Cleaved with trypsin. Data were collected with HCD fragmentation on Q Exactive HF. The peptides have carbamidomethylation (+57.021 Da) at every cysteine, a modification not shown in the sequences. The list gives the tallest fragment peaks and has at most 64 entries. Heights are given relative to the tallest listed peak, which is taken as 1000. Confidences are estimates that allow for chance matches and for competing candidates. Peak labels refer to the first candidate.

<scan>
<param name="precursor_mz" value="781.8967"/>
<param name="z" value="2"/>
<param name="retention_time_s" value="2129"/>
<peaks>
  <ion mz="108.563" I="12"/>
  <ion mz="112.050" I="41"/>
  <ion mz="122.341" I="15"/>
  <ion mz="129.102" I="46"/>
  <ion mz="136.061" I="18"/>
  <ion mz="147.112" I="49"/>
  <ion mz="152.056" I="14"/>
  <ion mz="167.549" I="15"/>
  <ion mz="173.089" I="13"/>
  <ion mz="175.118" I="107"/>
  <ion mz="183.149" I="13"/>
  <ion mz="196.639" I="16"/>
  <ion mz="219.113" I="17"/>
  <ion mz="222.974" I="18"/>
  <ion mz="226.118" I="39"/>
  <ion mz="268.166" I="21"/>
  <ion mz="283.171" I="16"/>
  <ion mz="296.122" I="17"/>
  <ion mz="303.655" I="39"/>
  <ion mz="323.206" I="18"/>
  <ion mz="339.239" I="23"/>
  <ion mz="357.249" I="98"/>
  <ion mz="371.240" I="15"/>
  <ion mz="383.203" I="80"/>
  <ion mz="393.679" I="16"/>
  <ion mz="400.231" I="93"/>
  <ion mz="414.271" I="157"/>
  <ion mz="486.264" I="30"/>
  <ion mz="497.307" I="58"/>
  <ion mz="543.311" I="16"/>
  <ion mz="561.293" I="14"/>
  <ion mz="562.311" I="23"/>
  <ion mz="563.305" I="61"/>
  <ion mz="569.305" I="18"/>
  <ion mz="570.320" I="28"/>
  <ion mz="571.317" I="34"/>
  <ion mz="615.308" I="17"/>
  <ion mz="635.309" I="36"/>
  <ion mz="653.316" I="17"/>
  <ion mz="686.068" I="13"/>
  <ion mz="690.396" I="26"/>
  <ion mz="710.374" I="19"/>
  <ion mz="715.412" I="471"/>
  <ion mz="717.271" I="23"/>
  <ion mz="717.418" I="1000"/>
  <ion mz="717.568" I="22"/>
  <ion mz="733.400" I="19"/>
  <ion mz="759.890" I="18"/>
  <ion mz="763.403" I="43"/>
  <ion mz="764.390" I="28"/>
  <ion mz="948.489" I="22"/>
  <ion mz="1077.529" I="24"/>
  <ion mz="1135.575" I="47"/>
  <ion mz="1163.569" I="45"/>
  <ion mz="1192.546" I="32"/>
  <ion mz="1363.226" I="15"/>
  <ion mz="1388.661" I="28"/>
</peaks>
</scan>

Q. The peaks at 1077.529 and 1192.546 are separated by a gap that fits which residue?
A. They sit 115.017 apart, and that matches aspartate (D) (residue mass 115.027).

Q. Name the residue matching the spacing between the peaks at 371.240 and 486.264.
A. The match is aspartate (D): gap 115.024, residue mass 115.027.

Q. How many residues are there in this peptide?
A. It has 13 residues.

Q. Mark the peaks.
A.
175.118 y1 +R
400.231 y3 +PQ
733.400 y6 +YGI
948.489 y8 +TN
1077.529 y9 +E
1192.546 y10 +D
371.240 b3 +LTR
486.264 b4 +D
615.308 b5 +E
1163.569 b10
1388.661 b12 +PQ
383.203 y3-NH3
1135.575 a10

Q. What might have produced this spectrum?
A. LTRDETNYGIPQR 99%

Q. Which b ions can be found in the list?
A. b3, b4, b5, b10 and b12.

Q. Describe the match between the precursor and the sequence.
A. The calculated m/z comes out at 781.8997, for an error of -3.9 ppm.